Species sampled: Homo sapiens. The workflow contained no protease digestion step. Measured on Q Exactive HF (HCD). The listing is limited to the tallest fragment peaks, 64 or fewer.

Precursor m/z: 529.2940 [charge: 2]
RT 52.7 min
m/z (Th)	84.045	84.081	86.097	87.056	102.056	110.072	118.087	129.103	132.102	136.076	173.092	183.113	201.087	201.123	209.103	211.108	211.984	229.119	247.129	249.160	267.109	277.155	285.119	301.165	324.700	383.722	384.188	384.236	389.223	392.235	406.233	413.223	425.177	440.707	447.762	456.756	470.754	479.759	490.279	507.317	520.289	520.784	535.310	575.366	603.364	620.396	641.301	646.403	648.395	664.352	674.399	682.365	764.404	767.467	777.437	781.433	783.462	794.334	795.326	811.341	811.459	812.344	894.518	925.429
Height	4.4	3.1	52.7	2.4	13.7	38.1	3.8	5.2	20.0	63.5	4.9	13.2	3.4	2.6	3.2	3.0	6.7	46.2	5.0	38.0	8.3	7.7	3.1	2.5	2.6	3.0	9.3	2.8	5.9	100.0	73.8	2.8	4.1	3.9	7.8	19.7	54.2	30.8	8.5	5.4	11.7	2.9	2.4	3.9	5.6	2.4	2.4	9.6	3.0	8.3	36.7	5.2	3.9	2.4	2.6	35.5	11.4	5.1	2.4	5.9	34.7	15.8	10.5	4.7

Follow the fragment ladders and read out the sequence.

The neutral mass is 1056.573 Da for the 2+ precursor at m/z 529.2940.

y fragments, read from the C-terminus, starting with one water and one proton (19.018):
y1 118.087: +99.069 = V
y2 247.129: +129.042 = E
y3 384.188: +137.059 = H
y? 781.433: +397.245 = a stretch of undetermined residues
y? 894.518: +113.085 = L/I
The last y ion falls 163.06 short of MH+, which corresponds to Y

b series, N-terminal end first, starting from the mass of a proton (1.007):
b2 277.155: +276.148 = a gap consistent with L/I + Y
b4 490.279: +213.124 = a gap consistent with G + R, or N + V
b5 603.364: +113.085 = L/I
b6 674.399: +71.035 = A
b7 811.459: +137.060 = H
From: last b ion; to: whole peptide (MH+ - H2O); difference: 228.11 = a gap consistent with D + L/I, or E + V, or M + P

From these steps alone: YL<213.124>LAHEV. Leu and Ile weigh the same, so both are written L.

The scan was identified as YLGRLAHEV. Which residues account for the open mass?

Gap 213.124 -> GR (213.123)
Peptide mass: 1056.572 Da (calculated).

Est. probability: 0.99
Marked peaks:
118.087: y1 +V
247.129: y2 +E
384.188: y3 +H
781.433: y7
894.518: y8 +L
447.762: y8^2
277.155: b2 +YL
490.279: b4 +GR
603.364: b5 +L
674.399: b6 +A
811.459: b7 +H
406.233: b7^2
470.754: b8^2 +E
229.119: y2-H2O
764.404: y7-NH3
249.160: a2
575.366: a5
646.403: a6
783.462: a7
520.289: precursor-H2O^2
520.784: precursor-NH3^2
209.103: int AH
267.109: int HE
84.045: immonium E-H2O
86.097: immonium L/I
102.056: immonium E
110.072: immonium H
136.076: immonium Y